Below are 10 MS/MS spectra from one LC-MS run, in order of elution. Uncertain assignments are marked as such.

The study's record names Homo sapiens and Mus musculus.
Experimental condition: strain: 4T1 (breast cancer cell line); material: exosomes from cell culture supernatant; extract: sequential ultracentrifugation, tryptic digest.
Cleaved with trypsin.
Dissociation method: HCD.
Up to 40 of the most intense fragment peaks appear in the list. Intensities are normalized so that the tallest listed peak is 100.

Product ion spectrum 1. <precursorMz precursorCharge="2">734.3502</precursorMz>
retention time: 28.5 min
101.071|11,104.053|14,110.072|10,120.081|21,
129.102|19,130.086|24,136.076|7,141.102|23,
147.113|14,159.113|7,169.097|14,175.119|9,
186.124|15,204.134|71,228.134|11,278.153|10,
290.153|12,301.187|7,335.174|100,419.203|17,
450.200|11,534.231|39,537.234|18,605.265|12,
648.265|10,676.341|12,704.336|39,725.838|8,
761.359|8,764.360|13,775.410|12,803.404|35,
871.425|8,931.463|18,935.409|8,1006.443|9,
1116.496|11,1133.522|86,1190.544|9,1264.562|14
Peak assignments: y1 at 204.134 | y2 at 335.174 | y3 at 450.200 | y4 at 537.234 | y6 at 764.360 | b3 at 419.203 | b4 at 534.231 | b5 at 605.265 | b6 at 704.336 | b7 at 803.404 | b8 at 931.463 | b10 at 1133.522 | b11 at 1264.562 | y1-H2O at 186.124 | y5-NH3 at 648.265 | b10-NH3 at 1116.496 | a6 at 676.341 | a7 at 775.410 | parent-NH3++ at 725.838 | int VQ at 228.134 | imm. Q at 101.071 | imm. M at 104.053 | imm. F at 120.081
Hits: {"RFDDAVVQSDMK[+57.0215]": 0.40, "RFDDAVVQSDM[+57.0215]K": 0.35}

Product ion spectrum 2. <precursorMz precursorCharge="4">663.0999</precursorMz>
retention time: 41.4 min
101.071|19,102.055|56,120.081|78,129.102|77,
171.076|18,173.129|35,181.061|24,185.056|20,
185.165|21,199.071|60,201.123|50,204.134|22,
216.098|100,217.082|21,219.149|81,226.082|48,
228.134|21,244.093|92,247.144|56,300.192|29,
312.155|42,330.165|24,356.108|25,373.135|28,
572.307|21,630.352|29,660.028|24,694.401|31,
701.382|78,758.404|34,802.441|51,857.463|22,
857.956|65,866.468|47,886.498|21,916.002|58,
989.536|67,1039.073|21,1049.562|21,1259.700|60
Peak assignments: y6 at 701.382 | y7 at 886.498 | y8 at 1049.562 | y10 at 1259.700 | y10++ at 630.352 | y11++ at 694.401 | y13++ at 802.441 | y14++ at 866.468 | y15++ at 916.002 | y16++ at 989.536 | y16+++ at 660.028 | y17++ at 1039.073 | b2 at 244.093 | b3 at 373.135 | y1-H2O at 129.102 | y14-H2O++ at 857.463 | y14-NH3++ at 857.956 | b2-H2O at 226.082 | b3-NH3 at 356.108 | a2 at 216.098 | int SL-CO at 173.129 | int ES-H2O at 199.071 | int SL at 201.123 | int ES at 217.082 | int VF-CO at 219.149 | int VQ at 228.134 | int VF at 247.144 | int SLV at 300.192 | int ESL-H2O at 312.155 | int ESL at 330.165 | imm. Q at 101.071 | imm. E at 102.055 | imm. F at 120.081
Hits: {"NEESLVFVQTDKPIYK[+57.0215]PEQTVK": 0.50, "NEESLVFVQTDKPIYKPE[+57.0215]QTVK": 0.15, "NEESLVFVQTDKPIYKPEQTVK[+57.0215]": 0.05}

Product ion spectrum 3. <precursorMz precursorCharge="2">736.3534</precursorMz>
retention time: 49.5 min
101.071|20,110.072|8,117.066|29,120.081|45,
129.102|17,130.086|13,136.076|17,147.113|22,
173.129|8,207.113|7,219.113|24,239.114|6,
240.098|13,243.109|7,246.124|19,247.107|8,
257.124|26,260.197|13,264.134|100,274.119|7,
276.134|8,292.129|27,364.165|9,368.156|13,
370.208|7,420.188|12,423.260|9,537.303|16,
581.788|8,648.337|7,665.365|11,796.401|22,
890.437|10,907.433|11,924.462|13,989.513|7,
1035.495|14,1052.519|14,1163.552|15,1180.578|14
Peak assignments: y1 at 147.113 | y2 at 260.197 | y3 at 423.260 | y4 at 537.303 | y5 at 665.365 | y6 at 796.401 | y7 at 924.462 | y8 at 1052.519 | y9 at 1180.578 | b2 at 292.129 | b3 at 420.188 | y1-H2O at 129.102 | y1-NH3 at 130.086 | y5-NH3 at 648.337 | y7-NH3 at 907.433 | y8-NH3 at 1035.495 | y9-NH3 at 1163.552 | b2-H2O at 274.119 | a1 at 117.066 | a2 at 264.134 | int QN at 243.109 | int QQ at 257.124 | int FQ at 276.134 | imm. Q at 101.071 | imm. F at 120.081 | imm. Y at 136.076
Hits: {"[+57.0215]-SFQQQMQNYLK": 0.65}

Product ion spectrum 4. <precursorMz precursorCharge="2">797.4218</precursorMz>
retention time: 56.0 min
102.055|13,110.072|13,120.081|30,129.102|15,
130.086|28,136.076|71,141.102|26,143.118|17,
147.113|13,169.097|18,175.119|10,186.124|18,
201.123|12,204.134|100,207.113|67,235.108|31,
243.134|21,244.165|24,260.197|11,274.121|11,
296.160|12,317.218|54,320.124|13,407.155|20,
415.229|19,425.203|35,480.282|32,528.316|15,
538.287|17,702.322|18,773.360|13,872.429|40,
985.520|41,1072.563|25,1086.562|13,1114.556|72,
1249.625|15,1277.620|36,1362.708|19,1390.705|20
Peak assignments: none
Hits: no peptide assigned

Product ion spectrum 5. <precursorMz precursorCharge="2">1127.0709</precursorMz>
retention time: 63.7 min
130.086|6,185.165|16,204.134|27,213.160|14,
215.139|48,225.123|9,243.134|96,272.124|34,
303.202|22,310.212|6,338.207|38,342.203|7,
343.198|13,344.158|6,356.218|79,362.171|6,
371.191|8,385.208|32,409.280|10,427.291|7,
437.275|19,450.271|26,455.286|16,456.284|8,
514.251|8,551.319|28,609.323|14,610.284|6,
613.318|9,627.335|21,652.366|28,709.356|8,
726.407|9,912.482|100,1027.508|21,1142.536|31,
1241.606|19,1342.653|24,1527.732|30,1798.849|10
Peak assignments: none
Hits: no confident match

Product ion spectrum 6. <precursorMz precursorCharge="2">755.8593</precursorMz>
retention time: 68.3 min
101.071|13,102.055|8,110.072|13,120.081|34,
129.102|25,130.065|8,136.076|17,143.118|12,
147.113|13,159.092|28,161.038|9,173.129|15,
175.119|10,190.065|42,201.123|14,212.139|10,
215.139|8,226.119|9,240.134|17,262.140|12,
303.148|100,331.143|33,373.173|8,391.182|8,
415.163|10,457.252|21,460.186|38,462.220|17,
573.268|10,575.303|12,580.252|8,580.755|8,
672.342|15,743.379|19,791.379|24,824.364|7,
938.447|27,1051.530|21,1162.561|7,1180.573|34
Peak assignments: y1 at 147.113 | y2 at 262.140 | y3 at 391.182 | y4 at 462.220 | y5 at 575.303 | y7 at 791.379 | y8 at 938.447 | y9 at 1051.530 | y10 at 1180.573 | b2 at 331.143 | b3 at 460.186 | b4 at 573.268 | y1-H2O at 129.102 | y3-H2O at 373.173 | y10-H2O at 1162.561 | a1 at 190.065 | a2 at 303.148 | imm. E at 102.055 | imm. F at 120.081
Hits: {"[+57.0215]-C[+57.0215]LELFSELAEDK": 0.60}

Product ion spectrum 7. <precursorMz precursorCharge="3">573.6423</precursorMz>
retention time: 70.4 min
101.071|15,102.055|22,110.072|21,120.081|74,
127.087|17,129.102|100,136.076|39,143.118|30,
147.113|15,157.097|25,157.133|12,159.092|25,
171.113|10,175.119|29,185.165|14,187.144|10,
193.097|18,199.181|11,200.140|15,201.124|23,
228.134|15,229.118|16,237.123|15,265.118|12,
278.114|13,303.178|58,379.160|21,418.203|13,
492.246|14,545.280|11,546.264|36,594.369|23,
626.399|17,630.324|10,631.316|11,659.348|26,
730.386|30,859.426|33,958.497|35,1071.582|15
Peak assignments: y1 at 175.119 | y2 at 303.178 | y3 at 418.203 | y4 at 546.264 | y5 at 659.348 | y6 at 730.386 | y7 at 859.426 | y8 at 958.497 | y9 at 1071.582 | b2 at 157.097 | b6-H2O at 630.324 | a2 at 129.102 | int NI-CO at 200.140 | int VT at 201.124 | int NI at 228.134 | int VE at 229.118 | int TY-CO at 237.123 | int TY at 265.118 | int YN at 278.114 | int TYN at 379.160 | int TYNI at 492.246 | imm. Q at 101.071 | imm. E at 102.055 | imm. Y at 136.076
Hits: {"GVTYNIIVEALQN[+0.9840]QR": 0.99}
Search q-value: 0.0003
Source protein: Fibronectin (Fn1, P11276)
Position in protein: 2255-2269
Protein's organism: Mus musculus
Order taken from the database: G1-V2, T3-I6

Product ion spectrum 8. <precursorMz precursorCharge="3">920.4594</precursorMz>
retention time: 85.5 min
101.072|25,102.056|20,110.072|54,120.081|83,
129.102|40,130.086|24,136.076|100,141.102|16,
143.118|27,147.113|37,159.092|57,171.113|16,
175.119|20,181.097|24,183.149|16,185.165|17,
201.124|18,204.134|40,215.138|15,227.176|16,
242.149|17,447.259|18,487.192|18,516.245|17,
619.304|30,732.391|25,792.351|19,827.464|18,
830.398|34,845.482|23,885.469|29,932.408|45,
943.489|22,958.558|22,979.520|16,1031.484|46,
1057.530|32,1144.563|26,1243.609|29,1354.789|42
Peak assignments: y1 at 147.113 | y7 at 830.398 | y8 at 943.489 | y9 at 1057.530 | y10 at 1243.609 | b8 at 932.408 | b9 at 1031.484 | b9++ at 516.245 | b10 at 1144.563 | y1-H2O at 129.102 | y1-NH3 at 130.086 | imm. E at 102.056 | imm. H at 110.072 | imm. W at 159.092
Hits: {"ARDMDLTEVITGTLWNLSSH[+57.0215]DSIK": 0.30, "ARDMDLTEVITGTLWNLSSHD[+57.0215]SIK": 0.10}

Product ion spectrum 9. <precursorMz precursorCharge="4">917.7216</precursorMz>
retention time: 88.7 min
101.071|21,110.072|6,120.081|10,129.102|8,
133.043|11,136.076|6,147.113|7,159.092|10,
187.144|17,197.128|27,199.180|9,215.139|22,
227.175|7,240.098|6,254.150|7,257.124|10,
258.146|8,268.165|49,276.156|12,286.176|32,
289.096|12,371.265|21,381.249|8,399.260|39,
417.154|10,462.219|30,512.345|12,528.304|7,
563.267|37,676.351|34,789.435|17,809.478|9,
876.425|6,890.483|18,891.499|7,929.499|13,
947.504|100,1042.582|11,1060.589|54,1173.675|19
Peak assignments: y1 at 147.113 | y2 at 276.156 | y4 at 462.219 | y5 at 563.267 | y6 at 676.351 | y7 at 789.435 | y8 at 890.483 | y9 at 947.504 | y10 at 1060.589 | y11 at 1173.675 | y22+++ at 876.425 | b2 at 215.139 | b3 at 286.176 | b4 at 399.260 | b5 at 512.345 | y1-H2O at 129.102 | y2-H2O at 258.146 | y9-H2O at 929.499 | y10-H2O at 1042.582 | b2-H2O at 197.128 | b3-H2O at 268.165 | b4-H2O at 381.249 | b8-H2O at 809.478 | a2 at 187.144 | a4 at 371.265 | int LI-CO at 199.180 | int LI at 227.175 | int QQ at 257.124 | int C[+57.0215]Q at 289.096 | int C[+57.0215]QQ at 417.154 | imm. Q at 101.071 | imm. H at 110.072 | imm. C(cam) at 133.043 | imm. W at 159.092
Hits: {"LTALIESVLTTH[+57.0215]QPTWDDC[+57.0215]QQLLGTLLTGEEK": 0.20, "LTALIESVLTTHQPTWD[+57.0215]DC[+57.0215]QQLLGTLLTGEEK": 0.05, "LTALIESVLTTHQPTWDD[+57.0215]C[+57.0215]QQLLGTLLTGEEK": 0.05}

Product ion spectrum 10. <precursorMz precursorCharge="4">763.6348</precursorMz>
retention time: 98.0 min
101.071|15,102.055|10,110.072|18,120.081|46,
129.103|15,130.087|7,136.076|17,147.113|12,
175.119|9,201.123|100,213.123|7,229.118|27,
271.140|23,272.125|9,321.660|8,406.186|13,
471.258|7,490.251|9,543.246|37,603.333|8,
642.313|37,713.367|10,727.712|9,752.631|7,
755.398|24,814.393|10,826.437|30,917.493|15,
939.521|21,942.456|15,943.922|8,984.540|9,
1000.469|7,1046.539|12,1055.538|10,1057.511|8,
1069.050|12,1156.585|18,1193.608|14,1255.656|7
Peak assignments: y1 at 175.119 | y3 at 406.186 | y4 at 543.246 | y4++ at 272.125 | y5 at 642.313 | y5++ at 321.660 | y6 at 755.398 | y7 at 826.437 | y8 at 939.521 | y19++ at 1069.050 | b2 at 229.118 | b16++ at 943.922 | b17++ at 1000.469 | a2 at 201.123 | imm. E at 102.055 | imm. H at 110.072 | imm. F at 120.081
Hits: {"DIEDSIK[+114.0317]GELSGHFEDLLLAIVHC[+57.0215]AR": 0.30}